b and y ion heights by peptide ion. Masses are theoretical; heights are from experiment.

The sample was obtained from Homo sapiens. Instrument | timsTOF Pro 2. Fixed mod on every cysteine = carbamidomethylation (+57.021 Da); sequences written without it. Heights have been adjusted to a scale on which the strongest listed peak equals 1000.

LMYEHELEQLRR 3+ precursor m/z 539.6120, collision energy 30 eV
1. 245.132 (119) (b(2))
2. 331.220 (105) (y(2))
3. 407.748 (190) (y(6) 2+)
4. 408.195 (162) (b(3))
5. 472.270 (198) (y(7) 2+)
6. 537.238 (131) (b(4))
7. 540.799 (419) (y(8) 2+)
8. 572.363 (91) (y(4))
9. 605.320 (176) (y(9) 2+)
10. 674.297 (84) (b(5))
11. 686.852 (1000) (y(10) 2+)
12. 701.405 (79) (y(5))
13. 721.858 (200) (b(11) 2+)
14. 752.372 (241) (y(11) 2+)
15. 803.339 (126) (b(6))
16. 814.489 (36) (y(6))
17. 916.423 (98) (b(7))
18. 943.532 (67) (y(7))
19. 1045.466 (43) (b(8))

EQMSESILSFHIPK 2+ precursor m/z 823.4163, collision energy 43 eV
1. 258.108 (421) (b(2))
2. 357.250 (324) (y(3))
3. 389.149 (640) (b(3))
4. 476.181 (333) (b(4))
5. 494.309 (438) (y(4))
6. 605.224 (465) (b(5))
7. 692.256 (197) (b(6))
8. 728.409 (1000) (y(6))
9. 805.340 (197) (b(7))
10. 841.493 (504) (y(7))
11. 954.577 (364) (y(8))
12. 1005.456 (215) (b(9))
13. 1041.609 (303) (y(9))
14. 1152.524 (180) (b(10))
15. 1170.652 (421) (y(10))
16. 1257.684 (246) (y(11))
17. 1388.724 (39) (y(12))

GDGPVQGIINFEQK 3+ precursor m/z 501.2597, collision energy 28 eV
1. 404.214 (826) (y(3))
2. 551.282 (789) (y(4))
3. 554.257 (973) (b(6))
4. 611.278 (789) (b(7))
5. 665.325 (1000) (y(5))
6. 724.362 (670) (b(8))
7. 778.409 (550) (y(6))
8. 951.489 (615) (b(10))
9. 1076.573 (239) (y(9))

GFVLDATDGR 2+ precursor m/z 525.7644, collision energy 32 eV
1. 232.140 (647) (y(2))
2. 304.166 (446) (b(3))
3. 347.167 (580) (y(3))
4. 519.252 (1000) (y(5))
5. 603.314 (316) (b(6))
6. 634.279 (720) (y(6))
7. 747.363 (430) (y(7))
8. 846.432 (212) (y(8))

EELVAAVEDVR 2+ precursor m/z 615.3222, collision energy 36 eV
1. 259.092 (198) (b(2))
2. 274.187 (117) (y(2))
3. 372.177 (110) (b(3))
4. 389.214 (208) (y(3))
5. 471.245 (42) (b(4))
6. 518.257 (188) (y(4))
7. 542.282 (131) (b(5))
8. 617.325 (410) (y(5))
9. 688.362 (471) (y(6))
10. 759.400 (1000) (y(7))
11. 841.430 (131) (b(8))
12. 858.468 (719) (y(8))
13. 971.552 (315) (y(9))
14. 1100.595 (69) (y(10))

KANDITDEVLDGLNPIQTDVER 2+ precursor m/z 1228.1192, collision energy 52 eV
1. 429.209 (648) (b(4))
2. 619.305 (331) (y(5))
3. 758.368 (483) (b(7))
4. 957.500 (386) (y(8))
5. 986.479 (345) (b(9))
6. 1214.590 (621) (b(11))
7. 1241.648 (1000) (y(11))

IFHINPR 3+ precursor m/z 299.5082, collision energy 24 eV
1. 272.172 (254) (y(2))
2. 318.682 (363) (y(5) 2+)
3. 386.215 (767) (y(3))
4. 398.219 (345) (b(3))
5. 499.299 (1000) (y(4))
6. 636.358 (460) (y(5))

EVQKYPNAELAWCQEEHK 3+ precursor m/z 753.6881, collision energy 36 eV
1. 430.219 (161) (b(7) 2+)
2. 485.272 (213) (b(4))
3. 508.716 (1000) (y(7) 2+)
4. 530.259 (242) (b(9) 2+)
5. 542.257 (128) (y(4))
6. 544.235 (249) (y(8) 2+)
7. 586.801 (284) (b(10) 2+)
8. 600.777 (254) (y(9) 2+)
9. 622.320 (272) (b(11) 2+)
10. 648.335 (149) (b(5))
11. 665.298 (142) (y(10) 2+)
12. 670.315 (168) (y(5))
13. 715.359 (152) (b(12) 2+)
14. 757.838 (130) (y(12) 2+)
15. 806.365 (166) (y(13) 2+)
16. 830.346 (242) (y(6))
17. 859.404 (192) (b(14) 2+)
18. 859.431 (294) (b(7))
19. 887.896 (225) (y(14) 2+)
20. 930.468 (182) (b(8))
21. 951.944 (163) (y(15) 2+)
22. 988.446 (213) (b(16) 2+)
23. 1015.973 (192) (y(16) 2+)
24. 1016.425 (142) (y(7))
25. 1056.976 (159) (b(17) 2+)
26. 1059.510 (121) (b(9))
27. 1087.463 (118) (y(8))
28. 1172.595 (135) (b(10))
29. 1200.547 (109) (y(9))
30. 1243.632 (272) (b(11))

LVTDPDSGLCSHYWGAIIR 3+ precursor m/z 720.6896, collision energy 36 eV
1. 236.666 (68) (y(4) 2+)
2. 314.207 (189) (b(3))
3. 429.234 (508) (b(4))
4. 472.324 (705) (y(4))
5. 529.346 (621) (y(5))
6. 631.809 (1000) (y(10) 2+)
7. 641.314 (364) (b(6))
8. 641.790 (901) (b(12) 2+)
9. 715.425 (311) (y(6))
10. 716.861 (326) (y(12) 2+)
11. 760.377 (811) (y(13) 2+)
12. 785.368 (553) (b(8))
13. 817.891 (735) (y(14) 2+)
14. 866.417 (651) (y(15) 2+)
15. 878.488 (561) (y(7))
16. 923.931 (576) (y(16) 2+)
17. 974.455 (932) (y(17) 2+)
18. 1023.989 (386) (y(18) 2+)
19. 1102.579 (386) (y(9))
20. 1262.610 (545) (y(10))

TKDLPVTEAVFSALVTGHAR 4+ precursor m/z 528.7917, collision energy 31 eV
1. 246.156 (523) (y(2))
2. 320.680 (605) (y(6) 2+)
3. 345.177 (364) (b(3))
4. 377.222 (441) (y(7) 2+)
5. 378.219 (461) (b(7) 2+)
6. 412.741 (559) (y(8) 2+)
7. 440.236 (282) (y(4))
8. 442.740 (595) (b(8) 2+)
9. 456.257 (461) (y(9) 2+)
10. 458.261 (564) (b(4))
11. 529.791 (513) (y(10) 2+)
12. 541.284 (1000) (y(5))
13. 555.314 (108) (b(5))
14. 579.325 (174) (y(11) 2+)
15. 614.844 (749) (y(12) 2+)
16. 640.353 (872) (y(6))
17. 654.382 (385) (b(6))
18. 679.365 (631) (y(13) 2+)
19. 753.437 (913) (y(7))
20. 755.430 (118) (b(7))
21. 779.423 (282) (y(15) 2+)
22. 786.438 (385) (b(15) 2+)
23. 824.474 (569) (y(8))
24. 884.472 (667) (b(8))
25. 884.491 (667) (y(17) 2+)
26. 911.506 (600) (y(9))
27. 955.509 (533) (b(9))
28. 1054.578 (251) (b(10))
29. 1058.574 (313) (y(10))
30. 1201.646 (287) (b(11))
31. 1228.680 (318) (y(12))

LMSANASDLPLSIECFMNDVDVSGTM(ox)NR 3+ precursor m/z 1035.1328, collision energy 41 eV
1. 436.197 (709) (y(3))
2. 517.244 (476) (b(5))
3. 588.281 (427) (b(6))
4. 594.266 (468) (y(5))
5. 675.313 (73) (b(7))
6. 681.298 (411) (y(6))
7. 751.324 (395) (y(13) 2+)
8. 780.367 (508) (y(7))
9. 790.340 (468) (b(8))
10. 895.394 (1000) (y(8))
11. 903.424 (387) (b(9))
12. 952.403 (814) (y(16) 2+)
13. 994.462 (702) (y(9))
14. 1100.987 (516) (y(19) 2+)
15. 1109.489 (573) (y(10))
16. 1113.561 (444) (b(11))
17. 1157.529 (573) (y(20) 2+)
18. 1223.532 (242) (y(11))
19. 1313.677 (314) (b(13))
20. 1354.573 (347) (y(12))
21. 1442.720 (81) (b(14))